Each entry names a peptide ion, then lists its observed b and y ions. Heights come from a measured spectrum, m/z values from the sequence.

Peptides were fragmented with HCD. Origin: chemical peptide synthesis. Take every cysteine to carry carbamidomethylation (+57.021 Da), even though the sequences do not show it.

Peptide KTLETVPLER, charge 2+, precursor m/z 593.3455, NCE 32
mz 175.119, ab 16, id y1
mz 230.150, ab 13, id b2
mz 304.162, ab 2, id y2
mz 343.234, ab 5, id b3
mz 472.277, ab 5, id b4
mz 514.298, ab 53, id y4
mz 573.324, ab 2, id b5
mz 613.367, ab 21, id y5
mz 672.393, ab 8, id b6
mz 714.414, ab 62, id y6
mz 843.457, ab 63, id y7
mz 956.541, ab 100, id y8
mz 1057.589, ab 94, id y9

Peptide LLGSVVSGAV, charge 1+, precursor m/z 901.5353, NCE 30
mz 118.086, ab 3, id y1
mz 189.123, ab 6, id y2
mz 227.175, ab 47, id b2
mz 246.145, ab 11, id y3
mz 284.197, ab 33, id b3
mz 333.177, ab 35, id y4
mz 371.229, ab 64, id b4
mz 432.245, ab 45, id y5
mz 470.297, ab 100, id b5
mz 531.314, ab 9, id y6
mz 569.366, ab 38, id b6
mz 656.398, ab 12, id b7
mz 713.419, ab 12, id b8
mz 784.456, ab 18, id b9

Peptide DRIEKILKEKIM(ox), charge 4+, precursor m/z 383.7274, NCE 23
mz 378.224, ab 50, id b6(2+)
mz 385.219, ab 50, id b3
mz 434.766, ab 50, id b7(2+)
mz 445.773, ab 100, id y7(2+)
mz 456.285, ab 50, id b11(3+)
mz 509.820, ab 100, id y8(2+)
mz 514.262, ab 50, id b4
mz 536.275, ab 100, id y4

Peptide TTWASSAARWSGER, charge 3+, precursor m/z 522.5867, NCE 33
mz 175.119, ab 4, id y1
mz 203.103, ab 11, id b2
mz 431.220, ab 2, id y7(2+)
mz 448.215, ab 2, id y4
mz 466.733, ab 2, id b9(2+)
mz 510.254, ab 8, id y9(2+)
mz 553.771, ab 35, id y10(2+)
mz 589.289, ab 73, id y11(2+)
mz 634.294, ab 3, id y5
mz 682.329, ab 100, id y12(2+)
mz 732.853, ab 5, id y13(2+)